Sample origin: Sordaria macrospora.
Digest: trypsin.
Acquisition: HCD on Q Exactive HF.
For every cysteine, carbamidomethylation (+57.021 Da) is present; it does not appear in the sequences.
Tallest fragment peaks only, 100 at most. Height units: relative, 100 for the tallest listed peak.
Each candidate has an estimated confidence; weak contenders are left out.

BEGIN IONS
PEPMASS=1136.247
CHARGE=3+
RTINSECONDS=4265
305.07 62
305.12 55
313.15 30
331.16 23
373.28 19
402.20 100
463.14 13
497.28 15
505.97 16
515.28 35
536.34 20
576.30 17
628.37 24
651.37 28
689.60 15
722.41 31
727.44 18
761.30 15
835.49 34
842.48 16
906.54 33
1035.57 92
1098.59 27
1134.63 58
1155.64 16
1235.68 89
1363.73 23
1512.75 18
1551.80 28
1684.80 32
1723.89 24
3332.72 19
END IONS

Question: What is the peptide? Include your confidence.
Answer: TTQAILVAHYGENNTAGNSTQTVEALADYLIK 0.99

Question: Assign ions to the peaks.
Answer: b3-H2O 313.15; b3 331.16; y3 373.28; b4 402.20; b5-H2O 497.28; b5 515.28; y4 536.34; b6 628.37; y5 651.37; y6 722.41; b7 727.44; y7 835.49; y8 906.54; y9 1035.57; b10 1098.59; y10 1134.63; b11 1155.64; y11 1235.68; y12 1363.73; b14 1512.75; y14 1551.80; b16 1684.80

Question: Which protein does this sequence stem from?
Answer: Profilin (SMACR_00958, A0A8S8ZRR2), residues 99 to 130.

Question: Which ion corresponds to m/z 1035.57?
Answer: m/z 1035.57 represents y9, namely the last 9 residues (EALADYLIK), charge 1+.